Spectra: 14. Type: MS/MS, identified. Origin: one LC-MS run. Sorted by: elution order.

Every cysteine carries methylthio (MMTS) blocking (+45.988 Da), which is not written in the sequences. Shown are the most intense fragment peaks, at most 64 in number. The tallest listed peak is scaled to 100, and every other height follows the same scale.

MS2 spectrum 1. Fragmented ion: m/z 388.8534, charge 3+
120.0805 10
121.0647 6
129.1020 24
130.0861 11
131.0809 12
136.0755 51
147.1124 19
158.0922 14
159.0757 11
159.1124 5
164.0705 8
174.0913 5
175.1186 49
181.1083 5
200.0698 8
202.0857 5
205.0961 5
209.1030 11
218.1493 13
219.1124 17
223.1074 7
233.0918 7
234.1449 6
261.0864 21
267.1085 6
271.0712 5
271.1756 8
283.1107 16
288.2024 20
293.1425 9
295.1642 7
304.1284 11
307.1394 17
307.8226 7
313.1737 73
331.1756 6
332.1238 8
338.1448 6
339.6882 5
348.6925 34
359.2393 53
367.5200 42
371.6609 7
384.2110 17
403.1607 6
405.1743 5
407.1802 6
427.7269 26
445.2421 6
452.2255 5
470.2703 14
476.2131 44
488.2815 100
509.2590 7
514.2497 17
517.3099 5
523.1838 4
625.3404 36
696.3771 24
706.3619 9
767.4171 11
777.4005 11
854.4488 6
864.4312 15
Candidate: M(+15.99)YSAAHEAIR
Conf.: 99%
Alternatives: none
Annotation: y4 at 488.2815, y5²⁺ at 313.1737, y3 at 359.2393, Imm-Y at 136.0755, y1 at 175.1186, b5-CH4SO at 476.2131, prec-CH4SO³⁺ at 367.5200, y5 at 625.3404, y6²⁺ at 348.6925, y8²⁺ at 427.7269, y6 at 696.3771, y2 at 288.2024, y7²⁺ at 384.2110, a2 at 283.1107, y1-NH3 at 158.0922, y4-H2O at 470.2703, internal-SA-CO at 131.0809, y7 at 767.4171, internal-AH at 209.1030, internal-SA at 159.0757, y2-NH3 at 271.1756, y9²⁺ at 509.2590, internal-HE at 267.1085, y8 at 854.4488, internal-AHE at 338.1448, b4-CH4SO at 405.1743, y6-H2O²⁺ at 339.6882, internal-AH-CO at 181.1083

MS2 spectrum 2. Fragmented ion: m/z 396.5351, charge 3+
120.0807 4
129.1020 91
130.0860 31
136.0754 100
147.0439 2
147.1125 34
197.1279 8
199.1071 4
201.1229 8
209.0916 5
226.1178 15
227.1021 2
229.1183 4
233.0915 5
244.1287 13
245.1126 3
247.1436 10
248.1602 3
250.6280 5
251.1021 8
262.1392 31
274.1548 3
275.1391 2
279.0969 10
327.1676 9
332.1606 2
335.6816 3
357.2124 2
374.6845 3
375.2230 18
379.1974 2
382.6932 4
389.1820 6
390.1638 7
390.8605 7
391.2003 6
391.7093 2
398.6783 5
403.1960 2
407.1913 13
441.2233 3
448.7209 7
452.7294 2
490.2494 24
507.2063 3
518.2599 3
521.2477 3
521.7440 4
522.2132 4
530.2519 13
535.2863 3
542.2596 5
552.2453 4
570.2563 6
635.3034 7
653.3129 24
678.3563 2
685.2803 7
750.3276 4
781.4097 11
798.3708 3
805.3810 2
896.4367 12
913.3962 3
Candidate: KYDKYDLDK
Conf.: 99%
Alternatives: none
Annotation: Imm-Y at 136.0754, y1-H2O at 129.1020, y1 at 147.1125, y1-NH3 at 130.0860, y2 at 262.1392, y5 at 653.3129, y4 at 490.2494, y3 at 375.2230, y8²⁺ at 530.2519, y2-H2O at 244.1287, b3 at 407.1913, y7 at 896.4367, y6 at 781.4097, internal-YD at 279.0969, internal-DL-CO at 201.1229, internal-YD-CO at 251.1021, y7²⁺ at 448.7209, prec-NH3³⁺ at 390.8605, y5-H2O at 635.3034, b3-NH3 at 390.1638, internal-YDKY at 570.2563, b3-H2O at 389.1820, b6-NH3²⁺ at 398.6783, internal-DL at 229.1183, y8-NH3²⁺ at 521.7440, y6-NH3²⁺ at 382.6932, internal-YDLD at 507.2063, b2-H2O at 274.1548, b8²⁺ at 521.2477, y2-NH3 at 245.1126, b4-NH3 at 518.2599, b4 at 535.2863, b2-NH3 at 275.1391, a3 at 379.1974, y3-H2O at 357.2124

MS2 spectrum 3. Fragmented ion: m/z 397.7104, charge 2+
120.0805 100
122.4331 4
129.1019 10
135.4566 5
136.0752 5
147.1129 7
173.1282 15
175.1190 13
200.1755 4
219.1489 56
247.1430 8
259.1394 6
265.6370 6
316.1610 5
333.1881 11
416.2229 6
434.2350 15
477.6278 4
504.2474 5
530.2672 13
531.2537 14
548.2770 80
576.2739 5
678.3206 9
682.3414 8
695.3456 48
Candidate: VFNTGTR
Conf.: 99%
Alternatives: none
Annotation: Imm-F at 120.0805, y5 at 548.2770, a2 at 219.1489, y6 at 695.3456, y4 at 434.2350, y5-NH3 at 531.2537, y5-H2O at 530.2672, y1 at 175.1190, y3 at 333.1881, y6-NH3 at 678.3206, b2 at 247.1430, y2-NH3 at 259.1394, y5-H2O²⁺ at 265.6370, y4-H2O at 416.2229, y3-NH3 at 316.1610

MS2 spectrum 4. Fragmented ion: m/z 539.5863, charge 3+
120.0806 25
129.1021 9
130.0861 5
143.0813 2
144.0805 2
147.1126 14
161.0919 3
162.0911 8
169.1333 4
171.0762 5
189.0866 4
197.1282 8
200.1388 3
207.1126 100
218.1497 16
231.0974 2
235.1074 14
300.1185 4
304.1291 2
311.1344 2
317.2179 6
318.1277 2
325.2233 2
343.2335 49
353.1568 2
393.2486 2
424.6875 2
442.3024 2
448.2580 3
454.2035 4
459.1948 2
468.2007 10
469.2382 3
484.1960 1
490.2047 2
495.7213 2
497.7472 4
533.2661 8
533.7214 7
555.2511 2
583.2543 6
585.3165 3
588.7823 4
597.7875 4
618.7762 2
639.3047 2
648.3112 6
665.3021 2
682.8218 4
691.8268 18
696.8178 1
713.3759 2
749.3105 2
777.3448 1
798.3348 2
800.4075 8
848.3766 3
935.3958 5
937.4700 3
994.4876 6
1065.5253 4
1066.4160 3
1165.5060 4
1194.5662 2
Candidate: SFSTEAGHSQHMVAK
Conf.: 99%
Alternatives: none
Annotation: a2 at 207.1126, Imm-F at 120.0806, y13²⁺ at 691.8268, y2 at 218.1497, y1 at 147.1126, b2 at 235.1074, y1-H2O at 129.1021, y7 at 800.4075, y10²⁺ at 533.2661, y9 at 994.4876, y3 at 317.2179, y12²⁺ at 648.3112, y1-NH3 at 130.0861, internal-ST-H2O at 171.0762, internal-STE-H2O at 300.1185, y11²⁺ at 597.7875, y10 at 1065.5253, y9²⁺ at 497.7472, y13-H2O²⁺ at 682.8218, internal-ST at 189.0866, y11-H2O²⁺ at 588.7823, y8²⁺ at 469.2382, y5 at 585.3165, y8 at 937.4700, y4 at 448.2580, internal-ST-CO at 161.0919, y2-H2O at 200.1388, y6 at 713.3759, internal-TE at 231.0974, y11 at 1194.5662, y12-H2O²⁺ at 639.3047, internal-HSQ at 353.1568, internal-STE at 318.1277, b3-H2O at 304.1291, internal-SQHM at 484.1960

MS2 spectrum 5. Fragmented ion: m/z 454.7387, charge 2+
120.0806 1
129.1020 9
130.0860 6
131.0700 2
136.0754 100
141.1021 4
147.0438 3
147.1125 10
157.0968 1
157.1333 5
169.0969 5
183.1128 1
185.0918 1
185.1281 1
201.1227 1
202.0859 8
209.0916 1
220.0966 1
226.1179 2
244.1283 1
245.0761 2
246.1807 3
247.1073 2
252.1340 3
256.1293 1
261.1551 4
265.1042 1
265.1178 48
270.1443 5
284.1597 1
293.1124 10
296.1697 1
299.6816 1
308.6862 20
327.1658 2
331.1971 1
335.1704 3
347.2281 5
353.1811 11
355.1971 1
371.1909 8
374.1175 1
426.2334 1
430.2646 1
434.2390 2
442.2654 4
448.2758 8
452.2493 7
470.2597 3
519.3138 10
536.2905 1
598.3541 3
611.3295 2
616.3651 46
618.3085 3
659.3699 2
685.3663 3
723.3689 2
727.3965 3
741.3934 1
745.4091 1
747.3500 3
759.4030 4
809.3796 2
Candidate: YEPATTVK
Conf.: 99%
Alternatives: none
Annotation: Imm-Y at 136.0754, a2 at 265.1178, y6 at 616.3651, y6²⁺ at 308.6862, b2 at 293.1124, y5 at 519.3138, y1 at 147.1125, y1-H2O at 129.1020, y4 at 448.2758, internal-PATT at 371.1909, y1-NH3 at 130.0860, internal-PAT at 270.1443, internal-PA at 169.0969, y3 at 347.2281, internal-PA-CO at 141.1021, internal-PATTV at 470.2597, y6-H2O at 598.3541, y2 at 246.1807, y7-H2O at 727.3965, internal-PAT-H2O at 252.1340, y4-H2O at 430.2646, y7 at 745.4091, internal-TV-H2O at 183.1128, y6-H2O²⁺ at 299.6816, internal-TV at 201.1227

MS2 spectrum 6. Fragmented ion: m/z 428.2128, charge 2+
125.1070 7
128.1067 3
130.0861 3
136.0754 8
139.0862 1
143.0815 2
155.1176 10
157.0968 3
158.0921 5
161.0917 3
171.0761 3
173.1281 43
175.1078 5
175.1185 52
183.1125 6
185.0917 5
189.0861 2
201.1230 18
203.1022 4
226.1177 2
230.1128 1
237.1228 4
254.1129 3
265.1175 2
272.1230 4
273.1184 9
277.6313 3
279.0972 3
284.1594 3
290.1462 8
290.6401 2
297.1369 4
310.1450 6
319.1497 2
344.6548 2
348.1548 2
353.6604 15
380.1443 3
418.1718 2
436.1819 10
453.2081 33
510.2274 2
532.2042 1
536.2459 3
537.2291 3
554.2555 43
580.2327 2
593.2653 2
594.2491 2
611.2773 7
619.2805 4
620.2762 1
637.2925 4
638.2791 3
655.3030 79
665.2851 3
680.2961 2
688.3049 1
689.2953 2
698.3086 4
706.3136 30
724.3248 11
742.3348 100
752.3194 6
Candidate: LSTTYDR
Conf.: 99%
Alternatives: none
Annotation: y6 at 742.3348, y5 at 655.3030, y1 at 175.1185, a2 at 173.1281, y4 at 554.2555, y3 at 453.2081, b2 at 201.1230, y6-H2O at 724.3248, y3-NH3 at 436.1819, y2-NH3 at 273.1184, Imm-Y at 136.0754, y2 at 290.1462, b2-H2O at 183.1125, internal-TT-H2O at 185.0917, internal-TT-CO at 175.1078, y1-NH3 at 158.0921, y5-H2O at 637.2925, internal-TY-CO at 237.1228, internal-TT at 203.1022, y4-NH3 at 537.2291, internal-ST-H2O at 171.0761, y4-H2O at 536.2459, y4²⁺ at 277.6313, internal-ST-CO at 161.0917, b3-H2O at 284.1594, internal-TYD at 380.1443, y5-NH3 at 638.2791, internal-YD at 279.0972, y5-H2O²⁺ at 319.1497, internal-ST at 189.0861, internal-TY at 265.1175

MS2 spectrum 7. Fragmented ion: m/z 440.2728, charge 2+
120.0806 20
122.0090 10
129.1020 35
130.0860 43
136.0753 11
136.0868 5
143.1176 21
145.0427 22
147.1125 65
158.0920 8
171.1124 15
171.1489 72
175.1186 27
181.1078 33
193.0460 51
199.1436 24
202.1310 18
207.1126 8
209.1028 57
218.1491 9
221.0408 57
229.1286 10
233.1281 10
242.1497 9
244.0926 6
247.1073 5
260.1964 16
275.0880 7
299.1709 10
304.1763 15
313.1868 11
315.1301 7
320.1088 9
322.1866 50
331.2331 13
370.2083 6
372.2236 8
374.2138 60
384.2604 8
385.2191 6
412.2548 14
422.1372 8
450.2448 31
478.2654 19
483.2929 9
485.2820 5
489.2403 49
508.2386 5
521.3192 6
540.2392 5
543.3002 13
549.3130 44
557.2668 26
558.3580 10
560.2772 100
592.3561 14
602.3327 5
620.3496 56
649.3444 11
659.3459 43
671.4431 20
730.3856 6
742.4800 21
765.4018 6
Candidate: HALGAVAIK
Conf.: 99%
Alternatives: none
Annotation: y1 at 147.1125, b2 at 209.1028, b7 at 620.3496, b3 at 322.1866, b6 at 549.3130, y1-NH3 at 130.0860, y1-H2O at 129.1020, a2 at 181.1078, b5 at 450.2448, y8 at 742.4800, y7 at 671.4431, y2 at 260.1964, b3-H2O at 304.1763, a7 at 592.3561, y3 at 331.2331, internal-ALGA at 313.1868, y6 at 558.3580, internal-GAVA at 299.1709, internal-ALG at 242.1497, a6 at 521.3192
Apparently also in the isolation window: CAVADGAAR (2+), giving y1 at 175.1186, b2 at 221.0408, b3 at 320.1088, y4 at 374.2138, y5 at 489.2403, y6 at 560.2772, y7 at 659.3459, y8 at 730.3856

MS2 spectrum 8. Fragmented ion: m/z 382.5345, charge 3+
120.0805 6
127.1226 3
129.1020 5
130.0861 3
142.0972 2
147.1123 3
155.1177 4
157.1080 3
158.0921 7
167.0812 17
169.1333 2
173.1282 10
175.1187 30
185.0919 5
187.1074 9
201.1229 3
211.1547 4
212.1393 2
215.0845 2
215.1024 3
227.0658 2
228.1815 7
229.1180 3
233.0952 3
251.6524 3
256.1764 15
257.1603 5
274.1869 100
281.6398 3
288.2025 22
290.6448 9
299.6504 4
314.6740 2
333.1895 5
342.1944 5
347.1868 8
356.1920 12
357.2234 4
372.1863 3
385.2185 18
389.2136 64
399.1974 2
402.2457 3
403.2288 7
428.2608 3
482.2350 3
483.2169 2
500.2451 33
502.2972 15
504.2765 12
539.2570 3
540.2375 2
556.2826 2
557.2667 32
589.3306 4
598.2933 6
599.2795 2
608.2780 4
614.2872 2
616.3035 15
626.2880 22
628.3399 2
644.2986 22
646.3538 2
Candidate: RVEDGSLDVR
Conf.: 99%
Alternatives: none
Annotation: y2 at 274.1869, y3 at 389.2136, b4 at 500.2451, b5 at 557.2667, y1 at 175.1187, b6 at 644.2986, b6-H2O at 626.2880, b3 at 385.2185, a6 at 616.3035, y4 at 502.2972, b2 at 256.1764, internal-SL-CO at 173.1282, internal-DV-CO at 187.1074, a2 at 228.1815, y1-NH3 at 158.0921, b2-NH3²⁺ at 120.0805, y2-NH3 at 257.1603, a3 at 357.2234, y5 at 589.3306, internal-DV at 215.1024, y1-H2O at 157.1080, y4²⁺ at 251.6524, internal-VE at 229.1180, internal-SL at 201.1229, b4-H2O at 482.2350, b5-H2O at 539.2570, y3-NH3 at 372.1863, b4-NH3 at 483.2169, y6-H2O at 628.3399, y6 at 646.3538, b5-NH3 at 540.2375, y6-H2O²⁺ at 314.6740

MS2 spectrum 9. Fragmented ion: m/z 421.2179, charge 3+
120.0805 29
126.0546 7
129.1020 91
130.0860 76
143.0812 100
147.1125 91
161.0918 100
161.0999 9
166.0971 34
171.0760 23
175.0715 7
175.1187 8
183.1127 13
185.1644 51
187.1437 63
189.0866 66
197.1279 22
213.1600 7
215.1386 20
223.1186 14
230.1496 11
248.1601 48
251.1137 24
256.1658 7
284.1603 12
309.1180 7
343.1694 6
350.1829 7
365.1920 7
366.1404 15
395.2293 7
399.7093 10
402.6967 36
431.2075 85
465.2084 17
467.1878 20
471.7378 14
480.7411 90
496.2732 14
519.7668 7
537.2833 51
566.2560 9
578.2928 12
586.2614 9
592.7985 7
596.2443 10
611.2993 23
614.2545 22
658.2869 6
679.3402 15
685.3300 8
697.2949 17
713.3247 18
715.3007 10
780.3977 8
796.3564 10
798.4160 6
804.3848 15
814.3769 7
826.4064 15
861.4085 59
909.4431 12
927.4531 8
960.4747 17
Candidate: TSLVGSKPCAPR
Conf.: 90%
Alternatives: none
Annotation: a2 at 161.0918, y9²⁺ at 480.7411, y8²⁺ at 431.2075, b2 at 189.0866, y8 at 861.4085, y10²⁺ at 537.2833, y7²⁺ at 402.6967, b2-H2O at 171.0760, y9 at 960.4747, y7 at 804.3848, y9-H2O²⁺ at 471.7378, b3-H2O at 284.1603, y1 at 175.1187

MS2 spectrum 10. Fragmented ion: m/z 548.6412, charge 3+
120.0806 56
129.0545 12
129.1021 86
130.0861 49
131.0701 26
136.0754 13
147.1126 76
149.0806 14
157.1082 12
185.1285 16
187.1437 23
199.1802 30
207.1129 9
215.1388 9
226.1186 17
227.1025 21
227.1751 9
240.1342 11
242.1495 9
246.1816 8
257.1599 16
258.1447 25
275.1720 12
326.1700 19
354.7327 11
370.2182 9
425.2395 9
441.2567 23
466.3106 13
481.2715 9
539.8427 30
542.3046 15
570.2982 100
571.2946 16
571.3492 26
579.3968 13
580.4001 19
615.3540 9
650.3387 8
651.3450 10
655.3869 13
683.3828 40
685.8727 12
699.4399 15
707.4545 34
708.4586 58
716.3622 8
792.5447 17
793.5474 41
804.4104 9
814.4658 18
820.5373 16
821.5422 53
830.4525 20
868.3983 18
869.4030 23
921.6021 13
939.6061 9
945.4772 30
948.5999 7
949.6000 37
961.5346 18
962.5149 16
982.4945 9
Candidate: RAAAAEIFDKPEVVK
Conf.: 99%
Alternatives: none
Annotation: b6 at 570.2982, y1-H2O at 129.1021, y1 at 147.1126, Imm-F at 120.0806, y1-NH3 at 130.0861, b7 at 683.3828, b9 at 945.4772, y5 at 571.3492, b5 at 441.2567, b8 at 830.4525, internal-PEV at 326.1700, y8 at 961.5346, y7 at 814.4658, a6 at 542.3046, y6 at 699.4399, a7 at 655.3869, b4 at 370.2182, internal-PEVV at 425.2395, y8²⁺ at 481.2715, b12²⁺ at 650.3387, y2 at 246.1816
Apparently also in the isolation window: RPLVLQLQK (2+), giving y2 at 275.1720, b4 at 466.3106, b5 at 579.3968, b6 at 707.4545, b7 at 820.5373, b8 at 948.5999

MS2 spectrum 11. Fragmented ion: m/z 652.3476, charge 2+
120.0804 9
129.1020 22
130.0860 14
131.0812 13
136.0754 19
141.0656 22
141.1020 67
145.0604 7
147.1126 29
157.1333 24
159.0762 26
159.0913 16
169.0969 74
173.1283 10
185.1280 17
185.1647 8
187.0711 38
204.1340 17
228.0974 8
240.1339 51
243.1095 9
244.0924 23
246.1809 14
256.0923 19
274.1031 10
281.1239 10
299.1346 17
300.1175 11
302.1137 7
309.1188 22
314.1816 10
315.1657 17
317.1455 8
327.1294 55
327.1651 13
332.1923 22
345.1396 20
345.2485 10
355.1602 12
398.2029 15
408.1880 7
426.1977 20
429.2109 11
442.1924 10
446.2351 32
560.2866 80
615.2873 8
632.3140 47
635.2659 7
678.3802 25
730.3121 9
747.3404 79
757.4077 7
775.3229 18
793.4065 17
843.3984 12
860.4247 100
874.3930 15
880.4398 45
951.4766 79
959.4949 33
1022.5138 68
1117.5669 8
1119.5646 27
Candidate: IAPAASDGFEVVK
Conf.: 99%
Alternatives: none
Annotation: y11²⁺ at 560.2866, y9 at 951.4766, y10 at 1022.5138, internal-APA at 240.1339, y8 at 880.4398, y1 at 147.1126, y11 at 1119.5646, y6 at 678.3802, a2 at 157.1333, y1-H2O at 129.1020, internal-AASD at 345.1396, internal-ASD-H2O at 256.0923, y7 at 793.4065, b2 at 185.1280, y1-NH3 at 130.0860, y2 at 246.1809, internal-PAAS at 327.1651, y3 at 345.2485, internal-ASD at 274.1031, internal-PAASD at 442.1924, Imm-F at 120.0804

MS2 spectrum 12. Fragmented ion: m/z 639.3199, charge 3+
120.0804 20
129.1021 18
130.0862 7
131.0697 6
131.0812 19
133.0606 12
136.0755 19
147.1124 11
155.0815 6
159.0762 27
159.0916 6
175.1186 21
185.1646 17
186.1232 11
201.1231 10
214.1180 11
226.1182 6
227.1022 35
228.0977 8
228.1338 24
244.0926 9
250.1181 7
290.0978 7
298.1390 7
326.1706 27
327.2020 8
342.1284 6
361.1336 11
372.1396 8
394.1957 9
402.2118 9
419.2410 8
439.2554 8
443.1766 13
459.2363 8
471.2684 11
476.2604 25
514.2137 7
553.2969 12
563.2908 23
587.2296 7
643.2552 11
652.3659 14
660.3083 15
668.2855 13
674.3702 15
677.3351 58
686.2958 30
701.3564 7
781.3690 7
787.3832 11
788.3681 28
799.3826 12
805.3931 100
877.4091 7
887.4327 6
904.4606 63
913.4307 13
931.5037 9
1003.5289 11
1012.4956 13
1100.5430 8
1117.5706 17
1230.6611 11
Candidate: ASSDPEVINVVQNSGPFR
Conf.: 99%
Alternatives: none
Annotation: y7 at 805.3931, y8 at 904.4606, y6 at 677.3351, internal-PE at 227.1022, b7 at 686.2958, y7-NH3 at 788.3681, b2 at 159.0762, internal-PEV at 326.1706, y4 at 476.2604, internal-IN at 228.1338, y5 at 563.2908, y1 at 175.1186, Imm-F at 120.0804, a2 at 131.0812, y10 at 1117.5706, y6-NH3 at 660.3083, internal-PEVINV at 652.3659, b9 at 913.4307, b7-H2O at 668.2855, b10 at 1012.4956, b8 at 799.3826, internal-PEVIN at 553.2969, internal-NV-CO at 186.1232, y9 at 1003.5289, y11 at 1230.6611, y7-H2O at 787.3832, internal-NV at 214.1180, b4 at 361.1336, y7-H2O²⁺ at 394.1957, y3-NH3 at 402.2118, y4-NH3 at 459.2363, y3 at 419.2410, y10-NH3 at 1100.5430, internal-PEVI at 439.2554, b3-H2O at 228.0977, internal-VIN at 327.2020, internal-SSD at 290.0978, b8-H2O at 781.3690, b6 at 587.2296, y8-NH3 at 887.4327, internal-GP at 155.0815, internal-DPE at 342.1284

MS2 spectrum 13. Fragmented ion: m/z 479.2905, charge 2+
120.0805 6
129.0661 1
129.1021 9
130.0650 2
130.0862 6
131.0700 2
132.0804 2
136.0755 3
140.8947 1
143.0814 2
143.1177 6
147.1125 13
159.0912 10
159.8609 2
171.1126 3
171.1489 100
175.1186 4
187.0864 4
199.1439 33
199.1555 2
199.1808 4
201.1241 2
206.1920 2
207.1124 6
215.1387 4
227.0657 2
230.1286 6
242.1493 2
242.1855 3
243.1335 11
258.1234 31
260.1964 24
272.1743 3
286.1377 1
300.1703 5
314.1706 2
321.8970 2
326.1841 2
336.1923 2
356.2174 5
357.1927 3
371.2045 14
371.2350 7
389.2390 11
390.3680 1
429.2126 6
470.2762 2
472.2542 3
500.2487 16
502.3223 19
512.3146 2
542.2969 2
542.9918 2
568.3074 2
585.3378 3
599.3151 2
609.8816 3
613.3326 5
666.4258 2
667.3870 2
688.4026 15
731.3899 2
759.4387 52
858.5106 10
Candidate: VVAWLELK
Conf.: 99%
Alternatives: none
Annotation: a2 at 171.1489, y6 at 759.4387, b2 at 199.1439, internal-AW at 258.1234, y2 at 260.1964, y4 at 502.3223, internal-AWLE at 500.2487, y5 at 688.4026, internal-AWL at 371.2045, y1 at 147.1125, internal-LE at 243.1335, y3 at 389.2390, y7 at 858.5106, Imm-W at 159.0912, y1-H2O at 129.1021, y1-NH3 at 130.0862, internal-VA-CO at 143.1177, internal-AW-CO at 230.1286, internal-WLE at 429.2126, internal-LEL at 356.2174, internal-WL at 300.1703, internal-LE-CO at 215.1387, internal-WL-CO at 272.1743, internal-VA at 171.1126, internal-VAW at 357.1927, a3 at 242.1855, y5-NH3²⁺ at 336.1923, internal-WLEL at 542.2969, internal-VAWL at 470.2762

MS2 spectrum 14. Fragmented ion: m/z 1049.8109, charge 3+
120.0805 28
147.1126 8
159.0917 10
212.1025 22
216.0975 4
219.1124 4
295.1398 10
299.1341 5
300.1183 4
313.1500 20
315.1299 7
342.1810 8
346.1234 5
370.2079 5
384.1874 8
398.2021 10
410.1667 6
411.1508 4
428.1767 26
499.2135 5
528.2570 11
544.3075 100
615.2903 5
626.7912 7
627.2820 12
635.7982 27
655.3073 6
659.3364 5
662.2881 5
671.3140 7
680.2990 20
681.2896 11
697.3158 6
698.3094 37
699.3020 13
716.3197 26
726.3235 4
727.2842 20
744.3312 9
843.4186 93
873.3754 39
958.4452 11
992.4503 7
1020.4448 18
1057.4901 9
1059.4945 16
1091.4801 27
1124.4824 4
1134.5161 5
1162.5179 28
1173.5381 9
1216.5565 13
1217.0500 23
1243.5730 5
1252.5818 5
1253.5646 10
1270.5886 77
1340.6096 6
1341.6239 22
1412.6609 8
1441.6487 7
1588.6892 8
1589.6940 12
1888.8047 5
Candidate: GTSSPNTAPPFWSEEFAAPNTDPSDPSNVK
Conf.: 90%
Alternatives: none
Annotation: y5 at 544.3075, y8 at 843.4186, y12 at 1270.5886, b8-H2O at 698.3094, Imm-F at 120.0805, y12²⁺ at 635.7982, b8 at 716.3197, internal-PNTD at 428.1767, y22²⁺ M+1 at 1217.0500, internal-PN at 212.1025, y13 at 1341.6239, internal-PNT at 313.1500, y10 at 1059.4945, y22²⁺ at 1216.5565, b15 M+1 at 1589.6940, y9 at 958.4452, internal-PPFW at 528.2570, internal-PNT-H2O at 295.1398, Imm-W at 159.0917, internal-PSNV at 398.2021, y12-NH3 at 1253.5646, y11 at 1173.5381, b11 at 1057.4901, internal-PPFWSE at 744.3312, b15 at 1588.6892, internal-PPF at 342.1810, internal-PNTA at 384.1874, y14 at 1412.6609, y1 at 147.1126, y12-H2O²⁺ at 626.7912, b4-H2O at 315.1299, b14-H2O at 1441.6487, y13²⁺ at 671.3140, internal-PPFWS at 615.2903, internal-SPN at 299.1341, b12 at 1243.5730, internal-SEE at 346.1234, y6 at 659.3364, y12-H2O at 1252.5818, internal-DPS at 300.1183, internal-FA at 219.1124, internal-NT at 216.0975

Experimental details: Species sampled: Marchantia polymorpha. Enzyme: trypsin. How were the spectra acquired? On Orbitrap Exploris 480, using HCD.